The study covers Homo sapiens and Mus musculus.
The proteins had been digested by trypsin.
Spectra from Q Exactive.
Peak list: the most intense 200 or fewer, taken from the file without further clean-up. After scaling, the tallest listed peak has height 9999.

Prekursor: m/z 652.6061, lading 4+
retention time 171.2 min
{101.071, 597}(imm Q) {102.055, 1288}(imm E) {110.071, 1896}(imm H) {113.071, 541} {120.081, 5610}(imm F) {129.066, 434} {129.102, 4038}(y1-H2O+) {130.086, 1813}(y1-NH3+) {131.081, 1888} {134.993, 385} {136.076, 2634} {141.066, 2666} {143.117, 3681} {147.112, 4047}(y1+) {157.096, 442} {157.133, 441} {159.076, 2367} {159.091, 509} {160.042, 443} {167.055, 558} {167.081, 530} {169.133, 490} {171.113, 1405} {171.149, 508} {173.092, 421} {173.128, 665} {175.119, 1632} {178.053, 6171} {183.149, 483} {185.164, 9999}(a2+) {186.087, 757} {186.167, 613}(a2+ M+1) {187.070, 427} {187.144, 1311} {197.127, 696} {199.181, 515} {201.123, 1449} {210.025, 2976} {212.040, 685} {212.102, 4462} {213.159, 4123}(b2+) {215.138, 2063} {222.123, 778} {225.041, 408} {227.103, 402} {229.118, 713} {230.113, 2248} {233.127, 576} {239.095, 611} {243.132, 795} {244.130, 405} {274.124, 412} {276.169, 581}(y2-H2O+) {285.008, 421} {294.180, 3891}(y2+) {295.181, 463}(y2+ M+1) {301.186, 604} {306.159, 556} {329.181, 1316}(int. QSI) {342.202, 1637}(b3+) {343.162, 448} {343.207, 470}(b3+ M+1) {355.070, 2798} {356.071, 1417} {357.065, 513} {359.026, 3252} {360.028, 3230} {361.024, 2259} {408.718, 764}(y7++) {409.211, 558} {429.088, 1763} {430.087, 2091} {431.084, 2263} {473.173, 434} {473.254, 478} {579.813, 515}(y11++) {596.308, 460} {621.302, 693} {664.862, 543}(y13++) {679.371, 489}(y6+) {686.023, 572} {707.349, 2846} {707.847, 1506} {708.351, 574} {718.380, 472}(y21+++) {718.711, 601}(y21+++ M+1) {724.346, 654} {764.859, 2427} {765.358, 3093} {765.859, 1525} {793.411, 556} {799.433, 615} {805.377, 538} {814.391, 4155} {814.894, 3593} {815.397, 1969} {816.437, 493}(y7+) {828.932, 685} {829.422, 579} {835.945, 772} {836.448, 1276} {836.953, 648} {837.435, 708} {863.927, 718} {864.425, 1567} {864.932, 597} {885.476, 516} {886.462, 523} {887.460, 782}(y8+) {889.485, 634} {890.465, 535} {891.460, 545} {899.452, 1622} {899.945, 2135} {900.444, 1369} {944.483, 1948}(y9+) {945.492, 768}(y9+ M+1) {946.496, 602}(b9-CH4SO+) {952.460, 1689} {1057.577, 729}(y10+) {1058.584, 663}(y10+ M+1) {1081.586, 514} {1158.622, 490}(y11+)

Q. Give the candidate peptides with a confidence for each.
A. LVEIVGM[Oxidation]HDLGVGITLGAHQSIGFK
Posterior probability: 0.98
Competing matches: n/a

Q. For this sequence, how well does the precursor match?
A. The computed m/z is 652.6045; the error is therefore +2.4 ppm.

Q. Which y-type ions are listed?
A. y1, y2, y6, y7, y8, y9, y10, y11, y13 and y21.